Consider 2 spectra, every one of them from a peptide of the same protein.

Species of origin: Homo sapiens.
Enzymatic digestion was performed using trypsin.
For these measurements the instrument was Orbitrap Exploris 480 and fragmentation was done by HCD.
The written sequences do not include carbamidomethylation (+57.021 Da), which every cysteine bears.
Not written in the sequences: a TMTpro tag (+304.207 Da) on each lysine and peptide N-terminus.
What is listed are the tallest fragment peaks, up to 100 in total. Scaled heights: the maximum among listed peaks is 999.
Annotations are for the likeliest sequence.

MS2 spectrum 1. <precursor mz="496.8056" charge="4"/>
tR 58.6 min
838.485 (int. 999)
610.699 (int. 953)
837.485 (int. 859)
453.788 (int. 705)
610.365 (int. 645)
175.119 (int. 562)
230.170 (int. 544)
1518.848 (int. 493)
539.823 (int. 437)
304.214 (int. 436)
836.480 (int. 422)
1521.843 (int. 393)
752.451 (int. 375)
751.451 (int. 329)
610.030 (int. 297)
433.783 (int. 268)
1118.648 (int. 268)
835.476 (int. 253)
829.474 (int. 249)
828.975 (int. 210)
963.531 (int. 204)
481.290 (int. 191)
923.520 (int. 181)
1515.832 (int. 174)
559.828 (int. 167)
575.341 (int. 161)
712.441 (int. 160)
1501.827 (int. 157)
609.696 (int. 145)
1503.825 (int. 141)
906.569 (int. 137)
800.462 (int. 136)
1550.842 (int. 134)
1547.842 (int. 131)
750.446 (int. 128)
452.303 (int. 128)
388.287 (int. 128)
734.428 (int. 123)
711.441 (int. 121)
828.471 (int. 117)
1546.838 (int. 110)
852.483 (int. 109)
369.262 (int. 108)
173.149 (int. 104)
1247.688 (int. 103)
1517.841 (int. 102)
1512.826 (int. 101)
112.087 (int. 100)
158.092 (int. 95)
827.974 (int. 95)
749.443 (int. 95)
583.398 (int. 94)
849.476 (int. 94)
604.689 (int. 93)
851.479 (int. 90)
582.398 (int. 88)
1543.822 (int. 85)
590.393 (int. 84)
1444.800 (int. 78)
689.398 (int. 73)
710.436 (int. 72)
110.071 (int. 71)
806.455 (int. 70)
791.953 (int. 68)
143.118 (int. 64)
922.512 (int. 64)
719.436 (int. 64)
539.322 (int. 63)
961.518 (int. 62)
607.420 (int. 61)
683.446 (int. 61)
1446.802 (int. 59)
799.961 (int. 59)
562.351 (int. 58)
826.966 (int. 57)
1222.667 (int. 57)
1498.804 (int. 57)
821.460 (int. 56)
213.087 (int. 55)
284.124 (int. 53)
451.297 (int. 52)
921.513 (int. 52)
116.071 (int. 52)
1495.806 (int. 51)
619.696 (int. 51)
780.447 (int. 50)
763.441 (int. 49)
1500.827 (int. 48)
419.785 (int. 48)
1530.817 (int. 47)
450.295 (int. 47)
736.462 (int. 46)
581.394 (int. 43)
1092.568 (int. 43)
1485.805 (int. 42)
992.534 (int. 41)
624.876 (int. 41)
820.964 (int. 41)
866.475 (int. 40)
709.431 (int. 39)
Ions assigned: 175.119 y1; 607.420 y2; 304.214 y2^2+; 736.462 y3; 906.569 y5; 453.788 y5^2+; 1118.648 y7; 559.828 y7^2+; 1247.688 y8; 369.262 b1^2+; 433.783 b2^2+; 539.823 b4^2+; 575.341 b5^2+; 624.876 b6^2+; 689.398 b7^2+; 158.092 y1-17; 590.393 y2-17; 719.436 y3-17; 284.124 internal PDA; 112.087 Imm-R-17
Best hit: KEPDAVEKR
Confidence in the match: almost certain, 99%
Runners-up: none

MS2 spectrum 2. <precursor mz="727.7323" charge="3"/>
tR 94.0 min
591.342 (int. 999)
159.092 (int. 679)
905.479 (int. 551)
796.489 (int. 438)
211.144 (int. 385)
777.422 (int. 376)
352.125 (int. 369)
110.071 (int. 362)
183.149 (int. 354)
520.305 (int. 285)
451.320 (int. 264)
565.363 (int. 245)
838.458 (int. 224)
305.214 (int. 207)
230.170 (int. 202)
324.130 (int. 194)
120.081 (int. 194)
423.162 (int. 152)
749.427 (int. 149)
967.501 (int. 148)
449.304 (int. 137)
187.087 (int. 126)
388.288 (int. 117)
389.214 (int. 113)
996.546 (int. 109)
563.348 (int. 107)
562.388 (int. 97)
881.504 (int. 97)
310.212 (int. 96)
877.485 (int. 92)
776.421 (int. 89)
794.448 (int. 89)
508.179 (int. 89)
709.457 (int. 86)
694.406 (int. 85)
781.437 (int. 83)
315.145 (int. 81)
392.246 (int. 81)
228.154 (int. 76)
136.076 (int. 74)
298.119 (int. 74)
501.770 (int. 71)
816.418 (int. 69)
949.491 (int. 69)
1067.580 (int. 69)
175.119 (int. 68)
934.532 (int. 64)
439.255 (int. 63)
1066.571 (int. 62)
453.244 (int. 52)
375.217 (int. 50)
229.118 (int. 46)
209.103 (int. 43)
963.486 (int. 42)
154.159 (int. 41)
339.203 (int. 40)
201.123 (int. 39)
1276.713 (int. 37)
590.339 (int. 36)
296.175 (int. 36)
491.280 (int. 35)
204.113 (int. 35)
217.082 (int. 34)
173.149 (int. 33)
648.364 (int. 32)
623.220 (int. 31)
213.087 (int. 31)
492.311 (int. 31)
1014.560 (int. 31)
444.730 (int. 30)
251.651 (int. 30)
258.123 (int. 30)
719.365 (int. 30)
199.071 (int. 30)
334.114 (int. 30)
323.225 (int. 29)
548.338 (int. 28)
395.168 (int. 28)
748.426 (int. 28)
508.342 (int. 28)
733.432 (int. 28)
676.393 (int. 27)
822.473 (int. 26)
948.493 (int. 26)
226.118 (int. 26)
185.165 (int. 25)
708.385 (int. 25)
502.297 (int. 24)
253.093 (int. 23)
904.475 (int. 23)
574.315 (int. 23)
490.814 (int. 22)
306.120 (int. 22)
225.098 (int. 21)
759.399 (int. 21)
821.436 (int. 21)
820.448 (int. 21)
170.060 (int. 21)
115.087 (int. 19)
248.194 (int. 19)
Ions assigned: 451.320 y1; 565.363 y2; 694.406 y3; 781.437 y4; 838.458 y5; 967.501 y6; 1066.571 y7; 1276.713 y9; 392.246 b1; 520.305 b2; 591.342 b3; 777.422 b4; 905.479 b5; 548.338 y2-17; 676.393 y3-18; 820.448 y5-18; 821.436 y5-17; 949.491 y6-18; 502.297 b2-18; 574.315 b3-17; 492.311 a2; 563.348 a3; 749.427 a4; 877.485 a5; 183.149 internal PL-28; 199.071 internal SE-18; 201.123 internal VE-28; 211.144 internal PL; 217.082 internal SE; 226.118 internal QP; 229.118 internal VE; 258.123 internal AW; 310.212 internal PLV; 315.145 internal WQ; 339.203 internal QPL; 439.255 internal PLVE; 159.092 Imm-W; 305.214 tag ion; 1067.580 y7 isotope
Best hit: SQAWQPLVEGSENK
Confidence in the match: almost certain, 99%
Runners-up: none

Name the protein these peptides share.
Supervillin (SVIL, O95425).